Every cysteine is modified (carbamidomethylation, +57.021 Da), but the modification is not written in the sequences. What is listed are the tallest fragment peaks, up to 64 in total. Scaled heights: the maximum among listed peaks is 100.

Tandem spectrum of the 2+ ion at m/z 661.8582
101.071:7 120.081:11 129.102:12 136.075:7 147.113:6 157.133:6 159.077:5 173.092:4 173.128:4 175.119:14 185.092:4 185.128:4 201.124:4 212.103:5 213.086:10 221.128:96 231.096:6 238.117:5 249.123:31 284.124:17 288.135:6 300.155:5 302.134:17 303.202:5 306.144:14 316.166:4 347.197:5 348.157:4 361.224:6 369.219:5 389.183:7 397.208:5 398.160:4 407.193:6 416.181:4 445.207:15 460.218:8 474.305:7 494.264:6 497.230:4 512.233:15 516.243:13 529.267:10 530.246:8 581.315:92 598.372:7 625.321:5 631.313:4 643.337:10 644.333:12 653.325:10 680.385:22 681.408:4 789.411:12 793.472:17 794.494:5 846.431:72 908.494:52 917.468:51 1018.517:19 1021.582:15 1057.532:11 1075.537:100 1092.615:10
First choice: ETAIDLVPHTAR
Estimated confidence: very high
Calculated mass: 1321.6990 Da
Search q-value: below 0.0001
Order not fixed by the main ion series: E1-T2, P8-A11
Fragment matches: 175.119 (y1), 213.086 (b2-H2O), 231.096 (b2), 284.124 (b3-H2O), 300.155 (int. AID), 302.134 (b3), 397.208 (b4-H2O), 512.233 (b5-H2O), 530.246 (b5), 581.315 (y5), 625.321 (b6-H2O), 643.337 (b6), 680.385 (y6), 793.472 (y7), 908.494 (y8), 1021.582 (y9), 1092.615 (y10)
Probable co-eluting peptide: TFGTAGEGELSVR (2+, m/z 662.33): 249.123 (b2), 306.144 (b3), 407.193 (b4), 474.305 (y4), 789.411 (y7), 846.431 (y8), 917.468 (y9), 1018.517 (y10), 1075.537 (y11)

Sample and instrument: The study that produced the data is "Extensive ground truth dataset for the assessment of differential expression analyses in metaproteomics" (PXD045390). Cleaved with trypsin. Instrument = Orbitrap Exploris 480; fragmentation = HCD.